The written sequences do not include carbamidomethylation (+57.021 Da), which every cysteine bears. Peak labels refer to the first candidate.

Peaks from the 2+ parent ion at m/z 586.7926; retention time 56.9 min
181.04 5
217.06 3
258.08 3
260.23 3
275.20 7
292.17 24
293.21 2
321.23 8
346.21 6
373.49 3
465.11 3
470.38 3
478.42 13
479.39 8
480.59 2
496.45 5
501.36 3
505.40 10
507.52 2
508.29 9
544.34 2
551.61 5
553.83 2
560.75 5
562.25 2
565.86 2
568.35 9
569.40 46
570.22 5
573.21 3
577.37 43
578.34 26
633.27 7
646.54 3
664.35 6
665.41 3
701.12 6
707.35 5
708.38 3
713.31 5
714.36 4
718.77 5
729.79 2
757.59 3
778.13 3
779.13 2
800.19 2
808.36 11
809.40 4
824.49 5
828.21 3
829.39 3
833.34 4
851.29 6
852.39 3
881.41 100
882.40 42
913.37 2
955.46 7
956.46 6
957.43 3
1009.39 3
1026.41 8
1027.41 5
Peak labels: y7 at 881.41 | parent-H2O++ at 577.37 | y7 M+1 at 882.40 | b2 at 292.17 | y8++ at 505.40 | b8 at 1026.41 | a3 at 321.23 | b2-NH3 at 275.20 | y5 at 664.35 | b8 M+1 at 1027.41 | y6 at 824.49 | y2 at 260.23 | y4 at 501.36 | y5 M+1 at 665.41 | b7 at 913.37 | b6 at 800.19
Proposed peptide: YQGCYQLIK (0.99)
Elemental formula: C53H81N13O15S
Precursor mass error: +0.9 ppm
Matched intensity: 50%
Backbone bonds with an ion: 8 of 8
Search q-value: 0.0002
Source protein: Chitin-binding type-2 domain-containing protein (A0A8W8JJG4)
Location: 124-132
Taxon: Magallana gigas
Neutral mass: 1171.571 Da
Residues whose order the peaks leave open: none

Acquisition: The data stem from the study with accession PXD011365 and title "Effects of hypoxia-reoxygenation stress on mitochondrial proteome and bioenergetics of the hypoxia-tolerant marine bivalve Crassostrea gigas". Origin (species): Magallana gigas. Digest: trypsin. Acquired with CID fragmentation. Fragment tolerance: 0.5 m/z.